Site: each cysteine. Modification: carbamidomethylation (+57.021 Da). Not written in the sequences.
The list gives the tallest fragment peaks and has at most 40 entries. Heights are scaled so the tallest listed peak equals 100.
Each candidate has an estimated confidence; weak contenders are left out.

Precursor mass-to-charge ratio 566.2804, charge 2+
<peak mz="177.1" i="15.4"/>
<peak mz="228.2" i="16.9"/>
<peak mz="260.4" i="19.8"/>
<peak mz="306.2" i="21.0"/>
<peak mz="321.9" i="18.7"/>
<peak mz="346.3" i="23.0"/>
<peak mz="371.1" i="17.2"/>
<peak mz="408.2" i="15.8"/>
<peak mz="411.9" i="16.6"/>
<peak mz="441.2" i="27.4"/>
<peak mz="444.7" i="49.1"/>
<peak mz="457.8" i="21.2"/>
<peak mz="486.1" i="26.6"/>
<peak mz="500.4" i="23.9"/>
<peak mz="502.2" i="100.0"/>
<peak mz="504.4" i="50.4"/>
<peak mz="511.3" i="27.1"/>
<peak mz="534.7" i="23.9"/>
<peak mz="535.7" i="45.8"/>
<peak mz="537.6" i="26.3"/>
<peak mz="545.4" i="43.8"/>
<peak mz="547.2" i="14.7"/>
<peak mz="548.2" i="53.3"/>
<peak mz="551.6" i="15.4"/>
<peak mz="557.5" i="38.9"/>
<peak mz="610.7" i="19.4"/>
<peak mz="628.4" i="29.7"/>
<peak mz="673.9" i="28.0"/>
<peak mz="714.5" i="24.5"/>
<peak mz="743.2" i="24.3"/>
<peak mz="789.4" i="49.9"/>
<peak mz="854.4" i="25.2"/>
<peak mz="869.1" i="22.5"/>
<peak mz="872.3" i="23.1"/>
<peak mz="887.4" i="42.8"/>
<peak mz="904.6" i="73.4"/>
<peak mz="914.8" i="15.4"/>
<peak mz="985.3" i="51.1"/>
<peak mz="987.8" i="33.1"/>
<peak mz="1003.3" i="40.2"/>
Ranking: {"GAVDDVADELK": "almost certain, 99%"}
Calculated monoisotopic mass: 1130.5455 Da
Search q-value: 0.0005
Protein's organism: Oryza sativa
Precursor neutral mass: 1130.546 Da
Marked peaks:
<peak mz="177.1" i="15.4"/> <none>
<peak mz="228.2" i="16.9"/> <b3>
<peak mz="260.4" i="19.8"/> <y2>
<peak mz="306.2" i="21.0"/> <none>
<peak mz="321.9" i="18.7"/> <none>
<peak mz="346.3" i="23.0"/> <none>
<peak mz="371.1" i="17.2"/> <y3-18>
<peak mz="408.2" i="15.8"/> <none>
<peak mz="411.9" i="16.6"/> <none>
<peak mz="441.2" i="27.4"/> <none>
<peak mz="444.7" i="49.1"/> <none>
<peak mz="457.8" i="21.2"/> <none>
<peak mz="486.1" i="26.6"/> <none>
<peak mz="500.4" i="23.9"/> <none>
<peak mz="502.2" i="100.0"/> <y9^2>
<peak mz="504.4" i="50.4"/> <y4>
<peak mz="511.3" i="27.1"/> <none>
<peak mz="534.7" i="23.9"/> <none>
<peak mz="535.7" i="45.8"/> <none>
<peak mz="537.6" i="26.3"/> <none>
<peak mz="545.4" i="43.8"/> <none>
<peak mz="547.2" i="14.7"/> <none>
<peak mz="548.2" i="53.3"/> <none>
<peak mz="551.6" i="15.4"/> <none>
<peak mz="557.5" i="38.9"/> <p-18^2>
<peak mz="610.7" i="19.4"/> <none>
<peak mz="628.4" i="29.7"/> <b7>
<peak mz="673.9" i="28.0"/> <none>
<peak mz="714.5" i="24.5"/> <none>
<peak mz="743.2" i="24.3"/> <b8>
<peak mz="789.4" i="49.9"/> <y7>
<peak mz="854.4" i="25.2"/> <b9-18>
<peak mz="869.1" i="22.5"/> <none>
<peak mz="872.3" i="23.1"/> <b9>
<peak mz="887.4" i="42.8"/> <none>
<peak mz="904.6" i="73.4"/> <y8>
<peak mz="914.8" i="15.4"/> <none>
<peak mz="985.3" i="51.1"/> <b10>
<peak mz="987.8" i="33.1"/> <none>
<peak mz="1003.3" i="40.2"/> <y9>

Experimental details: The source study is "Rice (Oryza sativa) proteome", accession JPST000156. The biological material was derived from Oryza sativa. Sample conditions: material: undifferentiated cultured cells; extract: tryptic digest; fraction: SCX fraction 1. Cleavage enzyme: trypsin. Acquisition instrument: LTQ Orbitrap. Fragments were measured at unit resolution, so match them within 0.5 m/z.